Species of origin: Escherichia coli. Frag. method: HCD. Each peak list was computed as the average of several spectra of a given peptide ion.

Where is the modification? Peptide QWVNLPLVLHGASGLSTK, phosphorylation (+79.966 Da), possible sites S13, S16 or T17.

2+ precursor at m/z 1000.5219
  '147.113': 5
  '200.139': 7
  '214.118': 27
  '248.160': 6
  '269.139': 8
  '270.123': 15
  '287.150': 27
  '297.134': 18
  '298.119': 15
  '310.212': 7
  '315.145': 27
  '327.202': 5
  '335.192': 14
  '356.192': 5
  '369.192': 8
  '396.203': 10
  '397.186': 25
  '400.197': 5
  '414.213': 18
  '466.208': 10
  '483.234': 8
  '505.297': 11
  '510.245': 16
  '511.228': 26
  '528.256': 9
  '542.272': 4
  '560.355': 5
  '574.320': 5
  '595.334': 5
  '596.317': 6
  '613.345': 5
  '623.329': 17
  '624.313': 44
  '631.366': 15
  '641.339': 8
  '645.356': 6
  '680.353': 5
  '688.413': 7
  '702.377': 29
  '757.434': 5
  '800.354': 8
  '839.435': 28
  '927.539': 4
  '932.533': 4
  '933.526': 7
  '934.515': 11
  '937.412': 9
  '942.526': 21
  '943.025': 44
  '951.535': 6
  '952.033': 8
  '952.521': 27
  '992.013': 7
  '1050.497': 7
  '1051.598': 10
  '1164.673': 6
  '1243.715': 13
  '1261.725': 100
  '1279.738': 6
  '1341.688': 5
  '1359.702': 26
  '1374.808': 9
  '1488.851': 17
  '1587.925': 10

S13 is the site: QWVNLPLVLHGAS[Phospho]GLSTK. The ion evidence from y3 at 335.192 and y5 at 505.297 matches a modified S13 and not a modification on S16. The assignment to S13 agrees with y2 at 248.160, y3 at 335.192 and y5 at 505.297, while the assignment to T17 does not.

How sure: 99%
Ion assignments: 147.113: y1, 248.160: y2, 335.192: y3, 505.297: y5, 800.354: y8, 937.412: y9, 1050.497: y10, 1359.702: y13, 680.353: y13 2+, 315.145: b2, 414.213: b3, 528.256: b4, 641.339: b5, 574.320: y6-H3PO4, 645.356: y7-H3PO4, 702.377: y8-H3PO4, 839.435: y9-H3PO4, 952.521: y10-H3PO4, 1051.598: y11-H3PO4, 1164.673: y12-H3PO4, 1261.725: y13-H3PO4, 1341.688: y13-H2O, 631.366: y13-H3PO4 2+, 1374.808: y14-H3PO4, 1488.851: y15-H3PO4, 1587.925: y16-H3PO4, 297.134: b2-H2O, 298.119: b2-NH3, 396.203: b3-H2O, 397.186: b3-NH3, 510.245: b4-H2O, 511.228: b4-NH3, 623.329: b5-H2O, 624.313: b5-NH3, 932.533: b8-H2O, 933.526: b8-NH3, 287.150: a2, 613.345: a5, 951.535: p-H3PO4 2+, 992.013: p-NH3 2+, 214.118: internal VN, 310.212: internal PLV, 327.202: internal VNL, 400.197: internal WVN, 560.355: internal PLVLH, 952.033: p-H3PO4 2+ 13C